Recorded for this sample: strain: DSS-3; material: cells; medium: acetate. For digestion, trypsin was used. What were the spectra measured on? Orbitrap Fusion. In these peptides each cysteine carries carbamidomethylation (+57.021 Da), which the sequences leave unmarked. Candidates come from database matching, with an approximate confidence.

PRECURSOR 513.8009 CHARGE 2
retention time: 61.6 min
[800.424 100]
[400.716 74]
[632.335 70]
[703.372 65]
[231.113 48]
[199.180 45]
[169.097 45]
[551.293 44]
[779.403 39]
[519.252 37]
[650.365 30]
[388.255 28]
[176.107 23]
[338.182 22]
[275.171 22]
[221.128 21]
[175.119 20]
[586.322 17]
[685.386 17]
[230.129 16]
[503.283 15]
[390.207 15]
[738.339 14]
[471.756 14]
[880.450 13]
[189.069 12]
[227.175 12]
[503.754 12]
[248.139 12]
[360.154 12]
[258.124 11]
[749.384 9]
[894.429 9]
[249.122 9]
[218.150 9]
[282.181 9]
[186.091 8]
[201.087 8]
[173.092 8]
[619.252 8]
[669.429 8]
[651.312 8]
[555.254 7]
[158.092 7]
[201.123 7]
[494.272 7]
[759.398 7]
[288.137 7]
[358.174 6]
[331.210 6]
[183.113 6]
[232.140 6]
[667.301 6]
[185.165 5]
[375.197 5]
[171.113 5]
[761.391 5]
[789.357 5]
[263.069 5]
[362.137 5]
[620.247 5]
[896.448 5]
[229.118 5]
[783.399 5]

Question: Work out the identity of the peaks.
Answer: 175.12 y1 +R, 390.21 y3 +QS, 519.25 y4 +E, 632.34 y5 +I, 703.37 y6 +A, 800.42 y7 +P, 400.72 y7++, 227.18 b2 +IL, 158.09 y1-NH3, 783.40 y7-NH3, 199.18 a2, 282.18 LPA internal

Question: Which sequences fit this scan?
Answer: ILPAIEQSR, 99%
Further peaks fit a co-eluting peptide: FTEVGYVGR (2+, m/z 514.26): 232.14 y2, 249.12 b2, 331.21 y3, 494.27 y4, 551.29 y5, 650.37 y6, 779.40 y7, 880.45 y8